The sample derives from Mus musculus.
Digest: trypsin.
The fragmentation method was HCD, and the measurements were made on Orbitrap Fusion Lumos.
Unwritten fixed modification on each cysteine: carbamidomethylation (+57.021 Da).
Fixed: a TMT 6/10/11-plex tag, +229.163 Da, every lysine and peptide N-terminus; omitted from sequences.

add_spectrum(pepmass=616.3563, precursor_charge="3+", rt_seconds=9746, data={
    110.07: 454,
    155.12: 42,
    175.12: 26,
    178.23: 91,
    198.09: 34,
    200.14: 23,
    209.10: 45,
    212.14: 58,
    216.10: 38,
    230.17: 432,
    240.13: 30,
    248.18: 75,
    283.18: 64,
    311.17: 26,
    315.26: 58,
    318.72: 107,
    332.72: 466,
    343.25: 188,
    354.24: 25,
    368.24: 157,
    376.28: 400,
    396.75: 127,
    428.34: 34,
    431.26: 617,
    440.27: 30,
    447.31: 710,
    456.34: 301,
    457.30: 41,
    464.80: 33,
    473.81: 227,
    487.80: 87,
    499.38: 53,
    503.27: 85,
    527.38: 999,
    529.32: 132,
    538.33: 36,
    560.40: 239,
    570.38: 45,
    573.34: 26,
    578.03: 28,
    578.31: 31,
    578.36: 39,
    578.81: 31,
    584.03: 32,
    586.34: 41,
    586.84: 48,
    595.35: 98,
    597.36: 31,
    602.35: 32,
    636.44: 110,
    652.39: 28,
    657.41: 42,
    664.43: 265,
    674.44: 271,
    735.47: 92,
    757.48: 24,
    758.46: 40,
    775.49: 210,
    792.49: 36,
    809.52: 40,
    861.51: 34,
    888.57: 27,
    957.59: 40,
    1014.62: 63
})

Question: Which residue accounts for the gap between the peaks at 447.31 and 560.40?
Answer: The gap comes to 113.09. The residue that fits is leucine or isoleucine (L/I), residue mass 113.08.

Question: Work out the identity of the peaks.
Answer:
110.07  Imm-H
198.09  int(TN-18)
209.10  int(AH)
216.10  int(TN)
230.17  intact tag
315.26  a1
332.72  b4^2
343.25  b1
368.24  b5^2
376.28  y1
396.75  b6^2
428.34  a2
431.26  b7-98^2
447.31  y2
456.34  b2
487.80  b8-98^2
499.38  a3
527.38  b3
538.33  b9-98^2
560.40  y3
578.31  b9-18^2
578.81  b9-18^2 13C
595.35  b10-98^2
636.44  a4
657.41  y4-17
664.43  b4
674.44  y4
735.47  b5
757.48  y5-18
758.46  y5-17
775.49  y5
792.49  b6
861.51  b7-98
888.57  y6
957.59  y7-98
1014.62  y8-98

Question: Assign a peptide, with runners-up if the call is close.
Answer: LIAHAGS[Phospho]LTNLAK
Reliability: 0.99